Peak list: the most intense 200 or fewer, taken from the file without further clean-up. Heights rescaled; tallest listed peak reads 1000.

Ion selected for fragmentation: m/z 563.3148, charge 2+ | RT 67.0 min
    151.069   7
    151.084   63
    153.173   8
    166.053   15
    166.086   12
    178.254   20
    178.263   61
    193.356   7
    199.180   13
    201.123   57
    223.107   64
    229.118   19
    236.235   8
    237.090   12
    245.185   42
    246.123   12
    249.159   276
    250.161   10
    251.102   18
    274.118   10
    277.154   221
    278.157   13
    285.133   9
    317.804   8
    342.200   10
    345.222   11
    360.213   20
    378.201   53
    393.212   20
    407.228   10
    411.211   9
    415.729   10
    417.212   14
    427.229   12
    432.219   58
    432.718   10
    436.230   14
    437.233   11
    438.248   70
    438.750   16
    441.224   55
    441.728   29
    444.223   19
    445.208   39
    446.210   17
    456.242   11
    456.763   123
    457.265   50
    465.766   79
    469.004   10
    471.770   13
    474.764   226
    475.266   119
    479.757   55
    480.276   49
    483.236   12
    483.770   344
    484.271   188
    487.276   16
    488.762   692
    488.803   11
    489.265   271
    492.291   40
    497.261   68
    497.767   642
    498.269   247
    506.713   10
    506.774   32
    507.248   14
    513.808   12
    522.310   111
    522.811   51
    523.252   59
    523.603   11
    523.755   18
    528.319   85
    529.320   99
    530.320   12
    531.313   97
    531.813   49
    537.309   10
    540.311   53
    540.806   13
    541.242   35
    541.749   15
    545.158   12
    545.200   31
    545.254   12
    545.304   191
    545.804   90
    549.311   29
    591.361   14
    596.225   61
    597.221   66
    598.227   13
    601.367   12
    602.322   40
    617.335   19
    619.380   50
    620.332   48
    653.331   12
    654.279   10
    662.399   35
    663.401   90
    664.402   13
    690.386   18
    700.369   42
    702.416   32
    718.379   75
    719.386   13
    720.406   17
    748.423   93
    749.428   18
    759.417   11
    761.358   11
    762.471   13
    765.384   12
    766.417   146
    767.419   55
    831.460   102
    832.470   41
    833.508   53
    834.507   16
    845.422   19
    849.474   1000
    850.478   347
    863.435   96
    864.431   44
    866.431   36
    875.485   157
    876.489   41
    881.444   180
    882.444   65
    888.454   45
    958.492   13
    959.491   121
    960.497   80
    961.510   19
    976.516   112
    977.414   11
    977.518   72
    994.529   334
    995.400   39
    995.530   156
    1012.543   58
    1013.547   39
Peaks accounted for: internal DL-CO = 201.12, internal DL = 229.12, y2 = 245.19, a2 = 249.16, a2 13C = 250.16, b2 = 277.15, b2 13C = 278.16, y3-H2O = 342.20, y3 = 360.21, b3 = 378.20, internal YTK = 393.21, b7-H2O 2+ = 432.22, b7-H2O 2+ 13C = 432.72, b7 2+ = 441.22, b7 2+ 13C = 441.73, b8-H2O 2+ = 488.76, b8-H2O 2+ 13C = 489.27, b8 2+ = 497.77, b8 2+ 13C = 498.27, y8 2+ = 506.77, y4 = 507.25, prec-CH4SO 2+ = 531.31, prec-CH4SO 2+ 13C = 531.81, b5-H2O = 601.37, y5-H2O = 602.32, b5 = 619.38, y5 = 620.33, b6-CH4SO = 702.42, y6 = 748.42, y6 13C = 749.43, b6 = 766.42, b6 13C = 767.42, y7-H2O = 831.46, y7-H2O 13C = 832.47, y7 = 849.47, y7 13C = 850.48, b7-H2O = 863.44, b7-H2O 13C = 864.43, b7 = 881.44, b7 13C = 882.44, b8-H2O = 976.52, b8-H2O 13C = 977.52, b8 = 994.53, b8 13C = 995.53, y8 = 1012.54, y8 13C = 1013.55
Putative peptide: IYTKIM(ox)DLI (secure)
Modified residues: oxidation on M6 | Chemical formula: C52H88N10O15S | Calculated monoisotopic mass: 1124.6151 Da | Matched intensity: 59% | Bond coverage: 8 of 8 | Protein: Protein C-mannosyl-transferase DPY19L1 (DPY19L1, Q2PZI1) | Protein's organism: Homo sapiens | Order taken from the database: none
Probable second peptide in the scan: LYQEVFGRL [z=2] - y3 = 345.22, y4 = 492.29, y5 = 591.36, y6 = 720.41

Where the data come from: The analysed material came from Homo sapiens. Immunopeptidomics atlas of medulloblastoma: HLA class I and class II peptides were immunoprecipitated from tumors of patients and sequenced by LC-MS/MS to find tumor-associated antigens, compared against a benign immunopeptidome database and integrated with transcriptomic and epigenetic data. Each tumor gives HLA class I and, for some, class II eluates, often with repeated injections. Protease digestion: not performed. Fragmentation by CID; spectra measured on Orbitrap Fusion Lumos.